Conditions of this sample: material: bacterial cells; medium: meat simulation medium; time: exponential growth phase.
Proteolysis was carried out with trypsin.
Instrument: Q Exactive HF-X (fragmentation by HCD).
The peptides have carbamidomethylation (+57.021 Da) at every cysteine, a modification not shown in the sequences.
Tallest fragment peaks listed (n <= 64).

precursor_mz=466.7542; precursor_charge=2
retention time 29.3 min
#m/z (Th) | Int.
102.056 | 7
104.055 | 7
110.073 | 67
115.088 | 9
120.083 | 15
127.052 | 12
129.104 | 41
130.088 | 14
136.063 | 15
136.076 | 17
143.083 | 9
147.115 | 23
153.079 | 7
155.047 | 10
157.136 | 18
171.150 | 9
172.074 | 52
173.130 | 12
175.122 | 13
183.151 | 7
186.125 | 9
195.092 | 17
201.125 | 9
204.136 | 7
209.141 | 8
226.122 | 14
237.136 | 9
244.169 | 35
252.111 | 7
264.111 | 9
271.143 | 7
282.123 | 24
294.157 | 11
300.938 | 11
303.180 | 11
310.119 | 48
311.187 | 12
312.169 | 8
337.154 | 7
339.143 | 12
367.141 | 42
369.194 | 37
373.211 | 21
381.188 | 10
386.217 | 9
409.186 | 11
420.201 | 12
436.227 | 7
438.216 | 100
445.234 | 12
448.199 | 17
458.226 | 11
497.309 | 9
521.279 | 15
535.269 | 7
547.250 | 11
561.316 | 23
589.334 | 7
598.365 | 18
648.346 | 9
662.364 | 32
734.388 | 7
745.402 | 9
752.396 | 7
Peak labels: 104.055 is imm M, 129.104 is y1-18, 130.088 is y1-17, 147.115 is y1, 155.047 is b2-17, 172.074 is b2, 244.169 is y2, 271.143 is b3, 561.316 is y5, 598.365 is y6-64, 662.364 is y6
Candidate peptides: {"GNVTGIM(ox)PK": "99%"}
Elemental formula: C39H69N11O13S | Bond coverage: 5 of 8 | Precursor neutral mass: 931.494 Da | Stretches of unproven order: G1-N2, G5-M7